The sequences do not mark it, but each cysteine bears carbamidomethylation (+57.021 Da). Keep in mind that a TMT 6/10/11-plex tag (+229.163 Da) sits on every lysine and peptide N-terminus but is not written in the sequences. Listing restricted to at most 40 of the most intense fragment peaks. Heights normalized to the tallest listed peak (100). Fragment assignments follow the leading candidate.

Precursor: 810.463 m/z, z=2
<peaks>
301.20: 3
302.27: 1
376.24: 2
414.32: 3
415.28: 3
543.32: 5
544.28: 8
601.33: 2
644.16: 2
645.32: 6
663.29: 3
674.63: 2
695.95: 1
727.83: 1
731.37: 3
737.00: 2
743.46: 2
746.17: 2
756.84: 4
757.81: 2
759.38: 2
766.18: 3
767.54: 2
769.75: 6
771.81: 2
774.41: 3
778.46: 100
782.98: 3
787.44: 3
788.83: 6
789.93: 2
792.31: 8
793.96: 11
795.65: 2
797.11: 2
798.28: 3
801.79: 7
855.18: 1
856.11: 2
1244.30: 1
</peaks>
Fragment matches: 376.24 -> y1 +K; 601.33 -> b4-NH3
Best match: GALM(+15.99)NEIQAAK, low, 50% / another sequence or form, low, 50%

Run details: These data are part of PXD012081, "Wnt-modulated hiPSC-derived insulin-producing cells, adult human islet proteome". The sample was sourced from Homo sapiens. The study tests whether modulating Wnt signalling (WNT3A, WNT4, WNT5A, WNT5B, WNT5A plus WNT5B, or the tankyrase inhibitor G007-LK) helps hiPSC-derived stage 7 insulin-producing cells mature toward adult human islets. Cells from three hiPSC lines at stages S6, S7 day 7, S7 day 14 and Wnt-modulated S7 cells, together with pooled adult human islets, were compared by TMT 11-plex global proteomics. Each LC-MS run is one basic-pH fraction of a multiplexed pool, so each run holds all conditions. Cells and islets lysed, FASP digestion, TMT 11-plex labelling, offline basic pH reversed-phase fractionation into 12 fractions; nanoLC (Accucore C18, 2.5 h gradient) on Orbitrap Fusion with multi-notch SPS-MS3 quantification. Recorded for this sample: run type: fraction series; material: hiPSC-derived pancreatic endocrine cells and adult pancreatic islets (mixed in TMT pool); extract: basic pH reversed-phase peptide fraction. For digestion, trypsin was used. Acquisition details: instrument Orbitrap Fusion, fragmentation CID. Fragment tolerance: 0.5 m/z.